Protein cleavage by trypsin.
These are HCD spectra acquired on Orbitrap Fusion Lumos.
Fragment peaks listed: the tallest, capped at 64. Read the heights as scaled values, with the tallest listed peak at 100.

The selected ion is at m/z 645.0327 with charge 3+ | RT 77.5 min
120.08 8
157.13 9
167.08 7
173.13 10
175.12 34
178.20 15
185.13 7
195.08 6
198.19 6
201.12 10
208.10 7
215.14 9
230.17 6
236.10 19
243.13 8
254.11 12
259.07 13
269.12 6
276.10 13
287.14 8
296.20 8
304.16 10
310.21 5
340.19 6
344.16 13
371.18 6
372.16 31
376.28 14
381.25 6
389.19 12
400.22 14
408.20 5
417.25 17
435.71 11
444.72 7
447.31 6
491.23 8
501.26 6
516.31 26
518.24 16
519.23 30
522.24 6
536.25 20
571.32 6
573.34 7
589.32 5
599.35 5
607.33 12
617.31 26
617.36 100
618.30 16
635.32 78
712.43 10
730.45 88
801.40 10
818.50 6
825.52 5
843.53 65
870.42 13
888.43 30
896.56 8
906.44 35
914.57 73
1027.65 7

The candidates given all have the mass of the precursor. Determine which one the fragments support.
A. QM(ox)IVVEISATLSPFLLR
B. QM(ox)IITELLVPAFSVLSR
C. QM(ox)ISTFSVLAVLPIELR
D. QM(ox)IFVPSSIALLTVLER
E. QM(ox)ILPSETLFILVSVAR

Select D (QM(ox)IFVPSSIALLTVLER). b and y ions matched: 3 for A, 3 for B, 4 for C, 14 for D and 3 for E.

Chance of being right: 0.99
Interpreted peaks:
- 120.08: Imm-F
- 157.13: internal-IA-CO
- 173.13: internal-SI-CO
- 175.12: y1
- 185.13: internal-IA
- 201.12: internal-SI
- 215.14: internal-LT
- 243.13: internal-LE
- 259.07: b2-NH3
- 276.10: b2
- 287.14: y2-NH3
- 304.16: y2
- 371.18: b3-H2O
- 372.16: b3-NH3
- 389.19: b3
- 400.22: y3-NH3
- 408.20: internal-M(ox)IF
- 417.25: y3
- 516.31: y4
- 518.24: b4-H2O
- 519.23: b4-NH3
- 536.25: b4
- 571.32: b5-CH4SO
- 599.35: y5-H2O
- 607.33: a5
- 617.31: b5-H2O
- 617.36: y5
- 618.30: b5-NH3
- 635.32: b5
- 712.43: y6-H2O
- 730.45: y6
- 801.40: b7-H2O
- 825.52: y7-H2O
- 843.53: y7
- 888.43: b8-H2O
- 896.56: y8-H2O
- 906.44: b8
- 914.57: y8
- 1027.65: y9